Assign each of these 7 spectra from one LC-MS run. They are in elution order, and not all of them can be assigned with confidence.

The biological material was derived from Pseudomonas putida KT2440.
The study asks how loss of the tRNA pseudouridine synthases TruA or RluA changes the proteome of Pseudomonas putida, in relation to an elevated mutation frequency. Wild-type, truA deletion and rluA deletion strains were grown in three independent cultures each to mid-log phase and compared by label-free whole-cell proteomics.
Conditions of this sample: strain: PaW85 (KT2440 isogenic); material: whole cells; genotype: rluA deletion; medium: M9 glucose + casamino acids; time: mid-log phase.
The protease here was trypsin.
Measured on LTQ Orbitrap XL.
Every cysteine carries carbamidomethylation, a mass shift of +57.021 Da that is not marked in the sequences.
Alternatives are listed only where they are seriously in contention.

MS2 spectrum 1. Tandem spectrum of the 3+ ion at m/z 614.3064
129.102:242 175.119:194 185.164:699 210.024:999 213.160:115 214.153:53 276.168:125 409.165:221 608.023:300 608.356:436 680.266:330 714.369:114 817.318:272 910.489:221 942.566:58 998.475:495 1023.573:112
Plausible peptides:
  DRLLESPVIHCDETR with an M+1 precursor (prob. 0.90)
Annotation: 175.119 [y(1)], 276.168 [y(2)], 409.165 [y(6)++], 680.266 [y(5)], 714.369 [b(6)], 817.318 [y(6)], 910.489 [b(8)], 1023.573 [b(9)]

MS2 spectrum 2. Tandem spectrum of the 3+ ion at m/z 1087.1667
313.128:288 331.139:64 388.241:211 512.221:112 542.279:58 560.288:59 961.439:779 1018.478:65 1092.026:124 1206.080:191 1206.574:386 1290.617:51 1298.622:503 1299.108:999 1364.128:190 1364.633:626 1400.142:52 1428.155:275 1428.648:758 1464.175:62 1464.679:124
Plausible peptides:
  GSWAGAMGQTQFIPTTYDTHAVDFDGDGRR with an M+2 precursor (prob. 0.90)
Annotation: 313.128 [b(3)-H2O], 331.139 [b(3)], 388.241 [y(3)], 512.221 [b(6)-H2O], 542.279 [y(5)-H2O], 560.288 [y(5)], 1018.478 [y(18)++], 1092.026 [y(19)++], 1206.574 [y(21)++], 1299.108 [y(23)++], 1364.633 [y(24)++], 1400.142 [y(25)++], 1428.648 [y(26)++], 1464.175 [y(27)++], 1464.679 [y(27)++ M+1]

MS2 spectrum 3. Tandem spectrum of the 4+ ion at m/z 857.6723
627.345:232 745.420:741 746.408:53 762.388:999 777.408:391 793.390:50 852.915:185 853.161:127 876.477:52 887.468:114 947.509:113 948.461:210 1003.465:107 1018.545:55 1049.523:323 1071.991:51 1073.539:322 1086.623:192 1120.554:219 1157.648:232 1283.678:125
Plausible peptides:
  ELLRDPYWPLHADDDLGGNKATWPAQYQR with an M+2 precursor (prob. 0.90)
Annotation: 627.345 [b(5)], 762.388 [y(6)], 852.915 [y(15)++], 887.468 [b(7)], 948.461 [y(7)], 1003.465 [y(18)++], 1049.523 [y(8)], 1071.991 [y(19)++], 1073.539 [b(8)], 1120.554 [y(9)], 1283.678 [b(10)]

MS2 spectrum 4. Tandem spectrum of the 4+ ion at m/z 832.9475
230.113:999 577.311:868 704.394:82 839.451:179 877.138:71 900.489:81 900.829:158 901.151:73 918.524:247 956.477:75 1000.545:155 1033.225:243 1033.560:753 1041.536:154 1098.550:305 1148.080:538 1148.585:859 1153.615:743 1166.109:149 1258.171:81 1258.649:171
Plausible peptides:
  TQVDALAIAIGTSHGAYKFTKPPTGDVLAIDR with an M+2 precursor (prob. 0.60)
Annotation: 230.113 [b(2)], 577.311 [y(11)++], 900.489 [y(26)+++], 900.829 [y(26)+++ M+1], 1033.225 [y(30)+++], 1033.560 [y(30)+++ M+1], 1153.615 [y(11)], 1166.109 [y(22)++], 1258.171 [y(24)++]

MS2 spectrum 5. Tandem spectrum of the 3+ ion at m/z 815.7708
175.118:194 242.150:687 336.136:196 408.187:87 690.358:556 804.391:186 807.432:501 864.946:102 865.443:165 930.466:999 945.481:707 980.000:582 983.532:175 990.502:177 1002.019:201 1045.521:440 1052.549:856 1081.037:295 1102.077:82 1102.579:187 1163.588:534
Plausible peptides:
  GAIVTLADDIEATLKASEISRDR with an M+1 precursor (prob. 0.60)
Annotation: 175.118 [y(1)], 242.150 [b(3)], 945.481 [y(17)++], 1002.019 [y(18)++], 1052.549 [y(19)++], 1102.077 [y(20)++], 1102.579 [y(20)++ M+1]

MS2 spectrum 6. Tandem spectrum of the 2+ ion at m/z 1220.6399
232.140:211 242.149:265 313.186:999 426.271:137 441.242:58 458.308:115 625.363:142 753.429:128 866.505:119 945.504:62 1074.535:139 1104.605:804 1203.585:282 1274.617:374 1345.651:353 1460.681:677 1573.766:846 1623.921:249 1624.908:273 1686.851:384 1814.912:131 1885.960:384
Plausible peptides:
  LQALQAQILDAAEESGDLDLLGR with an M+1 precursor (prob. 0.99)
Annotation: 232.140 [y(2)], 242.149 [b(2)], 313.186 [b(3)], 426.271 [b(4)], 441.242 [int(QALQ)], 458.308 [y(4)], 625.363 [b(6)], 753.429 [b(7)], 866.505 [b(8)], 945.504 [y(9)], 1074.535 [y(10)], 1203.585 [y(11)], 1274.617 [y(12)], 1345.651 [y(13)], 1460.681 [y(14)], 1573.766 [y(15)], 1686.851 [y(16)], 1814.912 [y(17)], 1885.960 [y(18)]

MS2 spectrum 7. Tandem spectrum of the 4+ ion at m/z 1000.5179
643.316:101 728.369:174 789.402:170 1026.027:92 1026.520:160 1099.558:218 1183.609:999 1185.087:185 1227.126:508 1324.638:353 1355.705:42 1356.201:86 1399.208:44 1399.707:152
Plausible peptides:
  LSPLVSFTEQVSGSLSPAFSDEGAPRLDVPLIQQGEAR with an M+1 precursor (prob. 0.60)
Annotation: 789.402 [y(22)+++], 1026.027 [y(19)++], 1026.520 [y(19)++ M+1], 1099.558 [y(20)++], 1183.609 [y(22)++], 1227.126 [y(23)++], 1355.705 [y(26)++], 1356.201 [y(26)++ M+1], 1399.208 [y(27)++], 1399.707 [y(27)++ M+1]